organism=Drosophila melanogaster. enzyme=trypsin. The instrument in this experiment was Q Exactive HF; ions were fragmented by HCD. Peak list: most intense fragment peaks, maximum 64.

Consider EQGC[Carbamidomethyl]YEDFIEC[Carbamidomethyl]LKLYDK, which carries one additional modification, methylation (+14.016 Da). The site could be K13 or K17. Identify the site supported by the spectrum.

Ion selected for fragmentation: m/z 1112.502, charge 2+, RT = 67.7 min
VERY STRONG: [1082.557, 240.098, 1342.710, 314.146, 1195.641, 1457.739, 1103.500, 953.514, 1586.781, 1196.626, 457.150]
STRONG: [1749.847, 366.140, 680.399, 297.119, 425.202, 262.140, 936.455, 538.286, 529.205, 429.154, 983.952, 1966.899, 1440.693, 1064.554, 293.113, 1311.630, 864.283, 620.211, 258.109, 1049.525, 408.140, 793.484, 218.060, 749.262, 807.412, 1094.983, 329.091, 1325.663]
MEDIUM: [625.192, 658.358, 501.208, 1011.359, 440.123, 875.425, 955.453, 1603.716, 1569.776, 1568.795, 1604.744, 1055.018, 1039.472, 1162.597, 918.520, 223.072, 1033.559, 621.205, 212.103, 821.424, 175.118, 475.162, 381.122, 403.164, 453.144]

When tested against y2+ at 262.140, y3+ at 425.202 and y4+ at 538.286, the placement at K13 holds and the placement at K17 does not. Site: K13. Peptide: EQGC[Carbamidomethyl]YEDFIEC[Carbamidomethyl]LK[Methyl]LYDK.

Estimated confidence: fairly high, 90%
Peak labels:
ion	m/z
y8+	1082.557
b2-H2O+	240.098
y10+	1342.710
y9+	1195.641
y11+	1457.739
prec-H2O++	1103.500
y7+	953.514
y12+	1586.781
b4-H2O+	457.150
y13+	1749.847
y5+	680.399
b3-H2O+	297.119
y3+	425.202
y2+	262.140
y4+	538.286
y15++	983.952
y15+	1966.899
y8-H2O+	1064.554
int(YE)	293.113
b7-H2O+	864.283
b5-H2O+	620.211
b2+	258.109
int(YED)	408.140
y6+	793.484
int(GC[Carbamidomethyl])	218.060
b6-H2O+	749.262
b8-H2O+	1011.359
y13++	875.425
y16-NH3++	1039.472
b5-NH3+	621.205
b4+	475.162
int(GC[Carbamidomethyl]Y)	381.122
int(IEC[Carbamidomethyl])	403.164
int(C[Carbamidomethyl]YE)	453.144